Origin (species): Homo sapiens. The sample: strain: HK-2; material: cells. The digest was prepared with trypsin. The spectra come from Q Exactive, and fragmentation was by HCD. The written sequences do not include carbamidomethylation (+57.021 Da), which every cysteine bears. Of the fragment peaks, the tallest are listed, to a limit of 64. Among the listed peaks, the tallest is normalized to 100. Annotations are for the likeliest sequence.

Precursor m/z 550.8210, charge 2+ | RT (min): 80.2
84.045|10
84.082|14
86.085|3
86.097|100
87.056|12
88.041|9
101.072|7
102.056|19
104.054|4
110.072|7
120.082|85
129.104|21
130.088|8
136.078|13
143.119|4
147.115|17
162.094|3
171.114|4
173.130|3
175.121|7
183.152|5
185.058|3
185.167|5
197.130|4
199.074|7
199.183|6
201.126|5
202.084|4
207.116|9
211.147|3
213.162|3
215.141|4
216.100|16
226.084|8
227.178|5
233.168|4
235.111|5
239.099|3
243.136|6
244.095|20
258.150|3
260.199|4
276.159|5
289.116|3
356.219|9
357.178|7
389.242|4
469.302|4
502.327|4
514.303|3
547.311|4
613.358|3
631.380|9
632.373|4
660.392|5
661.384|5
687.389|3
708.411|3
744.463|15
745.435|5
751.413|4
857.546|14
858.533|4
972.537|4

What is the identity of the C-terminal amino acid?
Lysine, K.

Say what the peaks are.
immonium E-18 (84.05); immonium K-17 (84.08); immonium L/I (86.10); a1 (87.06); immonium E (102.06); y1-18 (129.10); y1-17 (130.09); y1 (147.12); a2 (216.10); b2-18 (226.08); b2 (244.10); y2-18 (258.15); y2 (276.16); b3 (357.18); y3 (389.24); y4 (502.33); y5-18 (613.36); y5 (631.38); y6 (744.46); y7 (857.55)

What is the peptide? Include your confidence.
NELIELLEK
Posterior probability: 99%

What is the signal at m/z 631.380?
m/z 631.380 represents y5, namely the last 5 residues (ELLEK), charge 1+.

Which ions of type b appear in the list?
b2 and b3.

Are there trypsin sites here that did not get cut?
No, none.